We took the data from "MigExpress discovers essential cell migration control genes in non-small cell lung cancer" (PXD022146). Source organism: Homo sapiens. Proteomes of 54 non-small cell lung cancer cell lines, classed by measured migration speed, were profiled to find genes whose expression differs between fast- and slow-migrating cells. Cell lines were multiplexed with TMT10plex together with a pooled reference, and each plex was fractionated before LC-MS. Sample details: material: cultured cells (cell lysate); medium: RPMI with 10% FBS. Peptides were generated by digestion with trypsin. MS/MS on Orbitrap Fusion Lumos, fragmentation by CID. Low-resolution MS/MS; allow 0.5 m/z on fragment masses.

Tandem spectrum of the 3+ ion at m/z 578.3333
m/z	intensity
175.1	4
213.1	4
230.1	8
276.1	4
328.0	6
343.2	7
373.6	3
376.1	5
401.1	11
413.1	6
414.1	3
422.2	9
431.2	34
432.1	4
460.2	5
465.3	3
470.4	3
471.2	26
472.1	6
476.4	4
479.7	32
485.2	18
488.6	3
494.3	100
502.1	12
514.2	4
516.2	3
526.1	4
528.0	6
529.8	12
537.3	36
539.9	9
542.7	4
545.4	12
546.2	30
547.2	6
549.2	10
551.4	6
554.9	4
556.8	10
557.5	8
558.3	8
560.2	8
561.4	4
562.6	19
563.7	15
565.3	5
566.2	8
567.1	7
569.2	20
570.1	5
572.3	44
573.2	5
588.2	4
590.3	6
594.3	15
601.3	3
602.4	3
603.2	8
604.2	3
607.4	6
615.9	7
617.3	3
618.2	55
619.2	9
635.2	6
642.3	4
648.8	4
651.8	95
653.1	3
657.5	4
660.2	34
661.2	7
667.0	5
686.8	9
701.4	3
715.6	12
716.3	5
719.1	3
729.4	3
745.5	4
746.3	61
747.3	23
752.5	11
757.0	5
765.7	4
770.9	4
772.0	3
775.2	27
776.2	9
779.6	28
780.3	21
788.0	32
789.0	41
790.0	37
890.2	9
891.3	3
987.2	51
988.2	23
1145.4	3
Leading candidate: [TMT6plex]-MVQLK[TMT6plex]EDQQR (0.99)
Formula: C68[13C]8H131N19[15N]2O22S
Explained intensity: 20%
Cleavages seen: 8 of 9
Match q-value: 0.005
Species: Homo sapiens
Neutral mass: 1731.978 Da
Stretches of unproven order: none
Fragment ions:
ion	m/z
y1	175.1
y3	431.2
y4	546.2
y9(2+)	686.8
b2	460.2
b3	588.2
b4	701.4
b5(2+)	529.8
b6(2+)	594.3
b7(2+)	651.8
a3	560.2
parent-H2O(3+)	572.3
y3 iso1	432.1
y4 iso1	547.2